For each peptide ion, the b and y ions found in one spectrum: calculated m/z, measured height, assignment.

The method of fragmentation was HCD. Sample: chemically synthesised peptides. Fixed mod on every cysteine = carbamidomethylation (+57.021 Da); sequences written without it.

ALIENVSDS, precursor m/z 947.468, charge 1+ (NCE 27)
521.220 200 y5
541.298 296 b5
640.366 999 b6
650.263 202 y6
727.398 178 b7
763.347 113 y7
842.425 268 b8

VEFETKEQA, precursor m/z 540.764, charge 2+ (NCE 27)
218.114 23 y2
229.118 999 b2
347.156 20 y3
353.174 4 y6++
376.187 77 b3
426.709 168 y7++
432.211 5 b7++
475.251 84 y4
491.230 22 y8++
496.240 31 b8++
505.229 32 b4
576.299 310 y5
606.277 12 b5
705.341 225 y6
734.372 7 b6
852.410 882 y7
863.415 33 b7
981.452 109 y8
991.473 11 b8

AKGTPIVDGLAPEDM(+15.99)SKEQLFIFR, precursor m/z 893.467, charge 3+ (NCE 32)
175.119 416 y1
200.139 391 b2
257.161 80 b3
322.187 338 y2
358.208 503 b4
420.235 21 b9++
435.271 260 y3
455.261 30 b5
540.814 108 y8++
568.345 128 b6
582.340 403 y4
584.330 100 y9++
657.847 150 y10++
667.414 140 b7
695.424 253 y5
715.361 191 y11++
779.882 65 y12++
823.482 386 y6
828.409 999 y13++
839.462 111 b9
863.927 260 y14++
863.938 260 b17++
920.469 57 y15++
948.980 251 y16++
952.525 726 y7
952.546 726 b10
1006.493 219 y17++
1023.583 223 b11
1056.027 225 y18++
1080.620 201 y8
1112.570 109 y19++
1161.096 447 y20++
1167.652 238 y9
1240.130 72 y22++
1314.688 101 y10
1364.706 29 b14
1429.714 60 y11
1655.810 466 y13
1726.847 100 y14
1896.952 24 y16

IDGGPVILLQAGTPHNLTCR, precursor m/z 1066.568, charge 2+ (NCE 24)
175.119 107 y1
436.197 193 y3
539.282 467 b6
549.281 112 y4
652.366 524 b7
663.324 134 y5
765.451 285 b8
878.535 155 b9
895.491 302 y16++
897.436 999 y7
952.512 804 y18++
998.484 213 y8
1006.593 104 b10
1055.505 690 y9
1077.630 236 b11
1126.542 651 y10
1254.601 643 y11
1367.685 619 y12
1480.769 794 y13
1583.854 147 b16

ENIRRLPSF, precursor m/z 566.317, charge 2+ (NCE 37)
166.086 498 y1
244.093 417 b2
253.118 326 y2
335.193 927 b5++
350.171 980 y3
357.177 23 b3
388.232 52 y6++
391.735 207 b6++
440.262 146 b7++
444.774 174 y7++
463.255 175 y4
483.778 999 b8++
501.796 822 y8++
513.278 168 b4
619.356 423 y5
669.379 98 b5
775.457 19 y6

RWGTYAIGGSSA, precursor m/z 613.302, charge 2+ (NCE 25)
177.087 304 y2
264.119 80 y3
378.162 229 y5
424.724 69 b7++
453.235 93 b8++
481.746 85 b9++
491.246 115 y6
562.283 65 y7
664.320 99 b5
735.357 334 b6
848.441 999 b7
905.463 218 b8
962.484 265 b9
1049.516 339 b10

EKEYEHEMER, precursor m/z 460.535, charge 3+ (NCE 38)
175.119 501 y1
258.145 29 b2
304.162 139 y2
351.155 830 y5++
387.187 24 b3
415.677 71 y6++
435.202 616 y3
497.208 160 y7++
550.251 13 b4
561.730 90 y8++
564.245 999 y4
625.777 15 y9++
701.304 525 y5
816.352 9 b6
830.346 224 y6
993.409 87 y7
1122.452 22 y8

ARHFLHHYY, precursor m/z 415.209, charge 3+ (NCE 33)
182.081 249 y1
183.106 81 b3++
228.146 233 b2
256.640 50 b4++
310.135 20 y4++
313.182 20 b5++
345.145 153 y2
365.204 525 b3
366.677 13 y5++
381.712 221 b6++
440.211 14 y6++
450.241 233 b7++
482.203 177 y3
508.741 11 y7++
512.273 259 b4
531.773 32 b8++
619.262 87 y4
625.357 371 b5
732.346 28 y5
762.416 999 b6
899.475 14 b7